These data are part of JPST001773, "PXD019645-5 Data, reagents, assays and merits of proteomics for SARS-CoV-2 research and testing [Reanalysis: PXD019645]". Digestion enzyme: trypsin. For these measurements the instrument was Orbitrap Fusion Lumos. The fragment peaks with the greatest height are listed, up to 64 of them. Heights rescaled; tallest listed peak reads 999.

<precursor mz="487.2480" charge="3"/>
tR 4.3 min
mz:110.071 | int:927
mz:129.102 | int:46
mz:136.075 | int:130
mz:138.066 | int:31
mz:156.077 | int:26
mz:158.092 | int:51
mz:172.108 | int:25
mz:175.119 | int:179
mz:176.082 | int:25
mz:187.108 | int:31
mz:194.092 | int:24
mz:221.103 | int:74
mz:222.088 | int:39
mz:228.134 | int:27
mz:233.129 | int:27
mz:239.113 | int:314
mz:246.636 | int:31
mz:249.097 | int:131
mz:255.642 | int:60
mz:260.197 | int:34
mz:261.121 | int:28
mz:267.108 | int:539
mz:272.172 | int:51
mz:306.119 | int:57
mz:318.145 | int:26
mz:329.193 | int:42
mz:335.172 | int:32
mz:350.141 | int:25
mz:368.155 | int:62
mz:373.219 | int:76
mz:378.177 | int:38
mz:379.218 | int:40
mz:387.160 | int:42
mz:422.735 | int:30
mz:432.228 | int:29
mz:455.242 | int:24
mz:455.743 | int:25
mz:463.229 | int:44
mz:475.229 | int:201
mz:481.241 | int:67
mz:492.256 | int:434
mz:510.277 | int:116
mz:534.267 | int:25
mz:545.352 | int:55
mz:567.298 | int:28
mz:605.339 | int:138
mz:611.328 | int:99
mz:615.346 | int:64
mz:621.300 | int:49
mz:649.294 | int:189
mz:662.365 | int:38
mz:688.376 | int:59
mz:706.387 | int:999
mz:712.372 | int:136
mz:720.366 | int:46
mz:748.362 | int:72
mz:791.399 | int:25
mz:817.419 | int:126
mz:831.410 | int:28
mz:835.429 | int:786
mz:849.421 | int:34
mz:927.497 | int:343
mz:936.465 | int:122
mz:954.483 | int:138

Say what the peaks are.
y1+ +R 175.119, y2+ +P 272.172, y3+ +T 373.219, y4+ +H 510.277, y4++ 255.642, y5+ +T 611.328, y6+ +T 712.372, b3+ +DRD 387.160, b5+ +VY 649.294, b6+ +V 748.362, y1-NH3+ 158.092, y4-H2O++ 246.636, a5+ 621.300, a6+ 720.366, parent-H2O+++ 481.241, internal RDVY 534.267, imm H 110.071, imm Y 136.075

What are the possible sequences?
- DRDVYVTTHTPR (almost certain)

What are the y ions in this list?
y1, y2, y3, y4, y5 and y6.

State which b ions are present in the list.
b3, b5 and b6.